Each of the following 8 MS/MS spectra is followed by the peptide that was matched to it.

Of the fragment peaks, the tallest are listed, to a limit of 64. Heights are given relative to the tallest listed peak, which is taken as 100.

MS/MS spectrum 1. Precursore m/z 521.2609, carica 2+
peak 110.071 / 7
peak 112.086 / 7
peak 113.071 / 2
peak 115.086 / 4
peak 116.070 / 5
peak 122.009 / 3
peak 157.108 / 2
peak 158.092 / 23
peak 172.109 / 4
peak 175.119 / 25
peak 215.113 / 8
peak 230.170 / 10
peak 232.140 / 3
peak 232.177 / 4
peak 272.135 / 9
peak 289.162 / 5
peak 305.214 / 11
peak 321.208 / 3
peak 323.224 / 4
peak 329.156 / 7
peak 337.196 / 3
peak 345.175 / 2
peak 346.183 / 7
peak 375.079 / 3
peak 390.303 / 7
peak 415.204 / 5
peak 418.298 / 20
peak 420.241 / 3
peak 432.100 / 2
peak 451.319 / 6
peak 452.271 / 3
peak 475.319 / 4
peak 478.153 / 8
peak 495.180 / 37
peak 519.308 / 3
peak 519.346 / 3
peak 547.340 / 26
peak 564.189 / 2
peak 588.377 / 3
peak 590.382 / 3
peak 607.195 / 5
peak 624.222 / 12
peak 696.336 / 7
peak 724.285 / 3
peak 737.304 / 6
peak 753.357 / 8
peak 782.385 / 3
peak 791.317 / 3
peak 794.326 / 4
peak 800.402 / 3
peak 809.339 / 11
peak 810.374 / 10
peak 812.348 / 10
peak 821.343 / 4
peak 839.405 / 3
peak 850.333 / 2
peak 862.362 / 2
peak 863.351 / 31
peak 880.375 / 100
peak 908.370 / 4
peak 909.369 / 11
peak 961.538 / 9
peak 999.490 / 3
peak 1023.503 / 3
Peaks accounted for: y(5) (495.18) | b(2) (547.34) | y(1) (175.12) | y(1)-NH3 (158.09) | b(1) (418.30) | y(6) (624.22) | intact tag (305.21) | b(5) (810.37) | y(3)-NH3 (272.14) | y(2)-NH3 (215.11) | y(5)-NH3 (478.15) | b(4) (753.36) | y(4) (346.18) | a(1) (390.30) | b(3) (696.34) | y(4)-NH3 (329.16) | Imm-R-NH3 (112.09) | y(3) (289.16) | y(6)-NH3 (607.20) | a(2) (519.35) | a(5) (782.39) | y(2) (232.14) | y(1)-H2O (157.11)
Matches:
1. [+304.2071]-LEC[+45.9877]GGGR	0.90

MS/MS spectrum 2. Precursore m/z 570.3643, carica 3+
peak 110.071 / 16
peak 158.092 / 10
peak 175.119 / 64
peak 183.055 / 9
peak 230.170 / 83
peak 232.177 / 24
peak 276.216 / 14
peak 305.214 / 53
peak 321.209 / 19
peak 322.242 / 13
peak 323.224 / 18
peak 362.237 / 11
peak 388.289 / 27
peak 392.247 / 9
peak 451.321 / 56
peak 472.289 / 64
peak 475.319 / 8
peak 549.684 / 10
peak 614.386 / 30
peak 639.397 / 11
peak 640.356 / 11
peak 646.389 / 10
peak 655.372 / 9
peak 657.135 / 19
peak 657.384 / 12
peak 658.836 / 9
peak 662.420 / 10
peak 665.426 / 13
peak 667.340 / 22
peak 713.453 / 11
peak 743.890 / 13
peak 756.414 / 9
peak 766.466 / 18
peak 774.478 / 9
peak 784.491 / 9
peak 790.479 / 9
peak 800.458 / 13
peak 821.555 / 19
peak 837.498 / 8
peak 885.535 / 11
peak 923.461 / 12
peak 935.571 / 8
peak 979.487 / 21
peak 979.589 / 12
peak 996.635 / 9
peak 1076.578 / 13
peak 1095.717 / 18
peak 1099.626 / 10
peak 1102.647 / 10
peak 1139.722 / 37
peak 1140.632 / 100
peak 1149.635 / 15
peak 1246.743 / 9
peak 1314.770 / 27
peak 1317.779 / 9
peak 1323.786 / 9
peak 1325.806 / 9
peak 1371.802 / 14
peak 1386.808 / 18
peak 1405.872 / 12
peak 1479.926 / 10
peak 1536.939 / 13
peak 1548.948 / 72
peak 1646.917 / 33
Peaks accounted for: y(1) (451.32) | intact tag (305.21) | y(2) (614.39) | y(5) (885.54) | y(3) (713.45) | b(4) (996.64) | b(1) (392.25) | y(4) (784.49)
Matches:
1. (+304.21)-SK(+304.21)TAVYK(+304.21)	0.90
PTMs: a TMTpro tag on the N-terminus, a TMTpro tag on K2 and a TMTpro tag on K7 | Elemental formula: C60[13C]21H136N12[15N]6O20

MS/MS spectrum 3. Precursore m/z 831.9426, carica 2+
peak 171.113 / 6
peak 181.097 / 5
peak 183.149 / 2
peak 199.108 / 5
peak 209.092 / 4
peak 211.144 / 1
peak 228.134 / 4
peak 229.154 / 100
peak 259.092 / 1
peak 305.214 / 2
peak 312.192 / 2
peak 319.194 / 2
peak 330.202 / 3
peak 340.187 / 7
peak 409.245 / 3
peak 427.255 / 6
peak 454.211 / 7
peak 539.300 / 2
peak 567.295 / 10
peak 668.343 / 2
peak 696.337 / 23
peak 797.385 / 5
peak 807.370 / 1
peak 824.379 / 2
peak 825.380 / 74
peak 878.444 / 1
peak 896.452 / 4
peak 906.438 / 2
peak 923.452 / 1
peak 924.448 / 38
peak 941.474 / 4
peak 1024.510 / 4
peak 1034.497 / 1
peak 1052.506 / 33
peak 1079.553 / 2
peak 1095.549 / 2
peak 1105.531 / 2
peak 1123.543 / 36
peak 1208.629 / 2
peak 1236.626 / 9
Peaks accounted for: y(2) (229.15) | b(4) (825.38) | b(5) (924.45) | b(7) (1123.54) | b(6) (1052.51) | b(3) (696.34) | b(2) (567.30) | b(8) (1236.63) | b(1) (454.21) | internal PT-CO (171.11) | y(4) (427.26) | internal PT-H2O (181.10) | internal PT (199.11) | a(4) (797.39) | a(5) (896.45) | a(6) (1024.51) | internal VQ (228.13) | y(3) (330.20) | y(4)-H2O (409.25) | y(10)-NH3 (1079.55) | a(3) (668.34) | a(7) (1095.55) | y(3)-H2O (312.19) | b(5)-H2O (906.44) | a(2) (539.30) | a(8) (1208.63) | b(7)-H2O (1105.53) | intact tag (305.21) | b(4)-H2O (807.37) | y(2)-H2O (211.14) | b(6)-H2O (1034.50) | internal EE (259.09)
Matches:
1. [+304.2071]-C[+45.9877]LEEVQALPTPL	0.90

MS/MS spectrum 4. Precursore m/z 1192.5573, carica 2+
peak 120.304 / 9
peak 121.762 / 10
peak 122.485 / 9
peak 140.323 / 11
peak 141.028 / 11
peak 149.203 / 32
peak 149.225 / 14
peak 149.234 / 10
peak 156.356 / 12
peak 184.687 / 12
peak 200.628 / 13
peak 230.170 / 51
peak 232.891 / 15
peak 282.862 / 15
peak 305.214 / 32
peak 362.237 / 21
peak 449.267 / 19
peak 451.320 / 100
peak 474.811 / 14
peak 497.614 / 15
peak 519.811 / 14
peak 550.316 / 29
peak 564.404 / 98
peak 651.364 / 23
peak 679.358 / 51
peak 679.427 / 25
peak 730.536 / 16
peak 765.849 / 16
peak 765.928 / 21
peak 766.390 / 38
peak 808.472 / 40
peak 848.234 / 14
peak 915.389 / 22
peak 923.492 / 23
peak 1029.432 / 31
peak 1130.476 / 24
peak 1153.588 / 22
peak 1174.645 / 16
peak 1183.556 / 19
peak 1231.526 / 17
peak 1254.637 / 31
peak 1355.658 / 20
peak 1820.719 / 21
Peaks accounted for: y(1) (451.32) | y(2) (564.40) | b(4) (679.36) | y(4) (808.47) | b(5) (766.39) | intact tag (305.21) | b(7) (1029.43) | y(8) (1254.64) | b(3) (550.32) | y(3) (679.43) | b(8) (1130.48) | y(5) (923.49) | a(4) (651.36) | b(6) (915.39) | y(7) (1153.59) | b(14) (1820.72) | b(1) (362.24) | b(2) (449.27) | precursor-H2O(2+) (1183.56) | b(9) (1231.53)
Matches:
1. [+304.2071]-GSTESC[+45.9877]NTTTEDEDLK[+304.2071]	0.90

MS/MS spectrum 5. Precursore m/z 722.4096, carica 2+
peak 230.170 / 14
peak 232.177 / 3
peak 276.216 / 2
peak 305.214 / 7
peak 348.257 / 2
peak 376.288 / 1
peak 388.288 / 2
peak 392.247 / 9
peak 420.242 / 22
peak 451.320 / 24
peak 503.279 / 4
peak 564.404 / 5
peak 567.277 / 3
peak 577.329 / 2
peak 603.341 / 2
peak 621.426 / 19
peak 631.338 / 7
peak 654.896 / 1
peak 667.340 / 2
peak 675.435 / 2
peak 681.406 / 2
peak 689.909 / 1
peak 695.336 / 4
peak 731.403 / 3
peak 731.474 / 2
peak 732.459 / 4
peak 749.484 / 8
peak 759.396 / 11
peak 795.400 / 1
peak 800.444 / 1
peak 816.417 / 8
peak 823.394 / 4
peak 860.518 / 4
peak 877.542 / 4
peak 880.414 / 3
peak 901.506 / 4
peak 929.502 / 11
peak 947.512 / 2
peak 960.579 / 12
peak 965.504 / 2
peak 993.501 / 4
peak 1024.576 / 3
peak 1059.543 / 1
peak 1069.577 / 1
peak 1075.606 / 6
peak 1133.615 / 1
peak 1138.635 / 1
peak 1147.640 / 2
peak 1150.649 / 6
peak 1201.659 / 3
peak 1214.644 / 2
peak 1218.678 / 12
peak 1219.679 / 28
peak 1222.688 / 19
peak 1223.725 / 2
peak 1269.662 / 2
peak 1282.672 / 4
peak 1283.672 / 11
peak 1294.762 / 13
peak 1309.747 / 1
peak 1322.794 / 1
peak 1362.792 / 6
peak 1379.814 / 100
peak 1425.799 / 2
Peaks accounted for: y(1) (451.32) | b(1) (420.24) | y(3) (621.43) | y(6)-CH4SO (960.58) | b(6)-CH4SO (929.50) | b(4)-CH4SO (759.40) | a(1) (392.25) | b(5)-CH4SO (816.42) | y(4) (749.48) | intact tag (305.21) | b(3)-CH4SO (631.34) | y(2) (564.40) | b(4) (823.39) | b(6) (993.50) | y(5)-NH3 (860.52) | y(5) (877.54) | b(2)-CH4SO (503.28) | b(3) (695.34) | y(4)-NH3 (732.46) | b(5) (880.41) | y(6) (1024.58) | b(2) (567.28) | a(6) (965.50) | a(3) (667.34) | y(4)-H2O (731.47) | a(4) (795.40)
Matches:
1. (+304.21)-DM(+15.99)QQGLK(+304.21)	0.99
PTMs: a TMTpro tag on the N-terminus, oxidation on M2 and a TMTpro tag on K7 | Elemental formula: C49[13C]14H108N12[15N]4O19S

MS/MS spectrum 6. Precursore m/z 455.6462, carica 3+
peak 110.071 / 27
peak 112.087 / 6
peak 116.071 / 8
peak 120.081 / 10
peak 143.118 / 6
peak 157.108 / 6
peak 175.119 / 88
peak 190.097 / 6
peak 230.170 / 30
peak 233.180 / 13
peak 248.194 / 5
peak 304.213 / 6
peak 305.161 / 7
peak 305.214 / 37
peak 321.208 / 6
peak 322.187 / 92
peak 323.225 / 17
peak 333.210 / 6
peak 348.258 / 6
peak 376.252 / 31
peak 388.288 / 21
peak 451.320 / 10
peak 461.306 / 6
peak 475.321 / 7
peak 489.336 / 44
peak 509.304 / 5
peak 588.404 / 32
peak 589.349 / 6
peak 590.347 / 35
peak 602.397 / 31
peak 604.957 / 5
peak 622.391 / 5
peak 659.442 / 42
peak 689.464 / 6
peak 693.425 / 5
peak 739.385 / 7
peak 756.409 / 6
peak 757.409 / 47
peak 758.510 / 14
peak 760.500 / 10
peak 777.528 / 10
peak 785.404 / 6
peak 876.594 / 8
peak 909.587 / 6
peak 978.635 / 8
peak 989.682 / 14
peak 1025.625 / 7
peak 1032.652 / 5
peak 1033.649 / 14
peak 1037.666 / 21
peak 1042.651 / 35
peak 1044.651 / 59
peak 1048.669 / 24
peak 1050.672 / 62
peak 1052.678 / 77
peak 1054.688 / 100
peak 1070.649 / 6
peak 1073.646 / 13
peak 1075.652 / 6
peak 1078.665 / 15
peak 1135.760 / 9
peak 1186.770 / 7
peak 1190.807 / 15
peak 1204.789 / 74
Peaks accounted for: y(1) (175.12) | b(2) (489.34) | b(4) (659.44) | intact tag (305.21) | b(3) (588.40) | b(1) (376.25) | b(6) (1190.81) | y(6) (989.68) | b(5) (758.51) | y(4)-NH3 (760.50) | y(4) (777.53) | y(5) (876.59) | Imm-R-NH3 (112.09) | a(1) (348.26) | y(1)-H2O (157.11) | y(2)(2+) (304.21) | y(3)-NH3 (689.46)
Matches:
1. (+304.21)-ALVAVK(+304.21)R	0.99
PTMs: a TMTpro tag on the N-terminus and a TMTpro tag on K6 | Elemental formula: C50[13C]14H115N13[15N]4O14

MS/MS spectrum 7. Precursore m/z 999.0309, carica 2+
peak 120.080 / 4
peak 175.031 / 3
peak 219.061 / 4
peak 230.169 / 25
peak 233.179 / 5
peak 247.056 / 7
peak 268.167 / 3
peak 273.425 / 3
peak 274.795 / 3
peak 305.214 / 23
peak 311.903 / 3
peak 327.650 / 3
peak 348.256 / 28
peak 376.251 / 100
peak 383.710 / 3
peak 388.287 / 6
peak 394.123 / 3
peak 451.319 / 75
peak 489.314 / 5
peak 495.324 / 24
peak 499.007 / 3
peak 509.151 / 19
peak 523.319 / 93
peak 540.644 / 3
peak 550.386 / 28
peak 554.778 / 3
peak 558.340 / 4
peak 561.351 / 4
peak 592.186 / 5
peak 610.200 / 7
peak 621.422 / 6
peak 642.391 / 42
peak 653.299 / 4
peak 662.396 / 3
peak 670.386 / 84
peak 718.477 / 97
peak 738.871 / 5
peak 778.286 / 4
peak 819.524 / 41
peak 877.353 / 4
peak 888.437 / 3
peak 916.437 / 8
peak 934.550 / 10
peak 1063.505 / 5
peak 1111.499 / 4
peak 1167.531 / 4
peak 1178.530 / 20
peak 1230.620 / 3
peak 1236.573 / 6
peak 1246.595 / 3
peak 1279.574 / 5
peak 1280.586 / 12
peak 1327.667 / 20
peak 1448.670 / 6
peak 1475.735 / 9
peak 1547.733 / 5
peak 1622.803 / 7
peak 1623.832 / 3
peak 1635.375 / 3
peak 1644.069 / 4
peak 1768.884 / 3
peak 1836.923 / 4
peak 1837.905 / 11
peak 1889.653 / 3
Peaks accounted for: b(1) (376.25) | y(4) (718.48) | b(2) (523.32) | b(3) (670.39) | y(1) (451.32) | a(3) (642.39) | y(5) (819.52) | y(2) (550.39) | a(1) (348.26) | a(2) (495.32) | intact tag (305.21) | b(7) (1178.53) | y(9) (1327.67) | internal PC[+45.9877]FD (509.15) | y(6) (934.55) | b(5) (916.44) | internal PC[+45.9877]FDT (610.20) | internal PC[+45.9877] (247.06) | y(3) (621.42) | b(6) (1063.51) | b(8) (1279.57) | internal PC[+45.9877]-CO (219.06) | Imm-F (120.08) | internal FPC[+45.9877] (394.12) | y(8) (1230.62) | a(5) (888.44) | internal PAV (268.17)
Matches:
1. [+304.2071]-AFFPC[+45.9877]FDTPAVK[+304.2071]	0.90

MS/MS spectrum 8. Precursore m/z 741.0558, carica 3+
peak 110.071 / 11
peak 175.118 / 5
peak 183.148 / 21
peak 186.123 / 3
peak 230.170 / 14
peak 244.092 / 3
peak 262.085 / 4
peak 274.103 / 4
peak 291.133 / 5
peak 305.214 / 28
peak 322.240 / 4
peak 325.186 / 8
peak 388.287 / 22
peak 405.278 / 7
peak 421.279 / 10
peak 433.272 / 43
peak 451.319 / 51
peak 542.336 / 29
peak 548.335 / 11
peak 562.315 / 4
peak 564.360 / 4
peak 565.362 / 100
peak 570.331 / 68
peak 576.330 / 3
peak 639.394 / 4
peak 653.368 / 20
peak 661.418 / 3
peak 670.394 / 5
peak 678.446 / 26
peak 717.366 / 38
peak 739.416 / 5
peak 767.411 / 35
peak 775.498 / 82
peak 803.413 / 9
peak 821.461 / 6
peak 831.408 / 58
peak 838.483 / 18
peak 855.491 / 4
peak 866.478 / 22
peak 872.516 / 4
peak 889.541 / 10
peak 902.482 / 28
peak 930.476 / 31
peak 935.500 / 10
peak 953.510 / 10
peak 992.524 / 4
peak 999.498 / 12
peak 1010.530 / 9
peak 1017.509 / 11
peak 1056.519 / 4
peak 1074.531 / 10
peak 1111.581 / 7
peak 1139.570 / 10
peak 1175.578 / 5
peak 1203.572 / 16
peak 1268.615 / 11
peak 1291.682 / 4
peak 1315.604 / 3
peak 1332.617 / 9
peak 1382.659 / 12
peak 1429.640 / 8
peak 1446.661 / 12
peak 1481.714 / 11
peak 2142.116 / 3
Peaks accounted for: y(2) (565.36) | y(4) (775.50) | b(2) (570.33) | b(4) (831.41) | y(1) (451.32) | b(1) (433.27) | b(3) (717.37) | b(4)-CH4SO (767.41) | b(5) (930.48) | a(2) (542.34) | a(5) (902.48) | intact tag (305.21) | y(3) (678.45) | b(5)-CH4SO (866.48) | b(3)-CH4SO (653.37) | b(8) (1203.57) | b(10) (1446.66) | b(10)-CH4SO (1382.66) | b(6)-H2O (999.50) | b(6) (1017.51) | Imm-H (110.07) | y(2)-NH3 (548.34) | b(9)-CH4SO (1268.62) | b(7) (1074.53) | y(5) (889.54) | b(8)-CH4SO (1139.57) | b(6)-CH4SO (953.51) | a(4) (803.41) | b(9) (1332.62) | b(7)-CH4SO (1010.53) | internal NPL (325.19) | b(10)-NH3 (1429.64) | a(1) (405.28) | a(8) (1175.58) | internal M(+15.99)N (262.09) | internal SGE (274.10) | y(5)-NH3 (872.52) | b(7)-H2O (1056.52) | y(9) (1291.68) | y(3)-NH3 (661.42) | internal EN (244.09)
Matches:
1. (+304.21)-QHM(+15.99)NVSGEENPLNK(+304.21)	0.99
PTMs: a TMTpro tag on the N-terminus, oxidation on M3 and a TMTpro tag on K14 | Elemental formula: C81[13C]14H155N23[15N]4O31S

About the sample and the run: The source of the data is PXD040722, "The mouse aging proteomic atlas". Source species: Mus musculus. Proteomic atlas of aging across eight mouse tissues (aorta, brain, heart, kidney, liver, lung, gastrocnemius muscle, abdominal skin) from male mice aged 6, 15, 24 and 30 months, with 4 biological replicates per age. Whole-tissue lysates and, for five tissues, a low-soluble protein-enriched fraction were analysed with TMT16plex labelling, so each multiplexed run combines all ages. Digestion of the proteins employed trypsin. The experiment used Orbitrap Fusion Lumos as its mass spectrometer.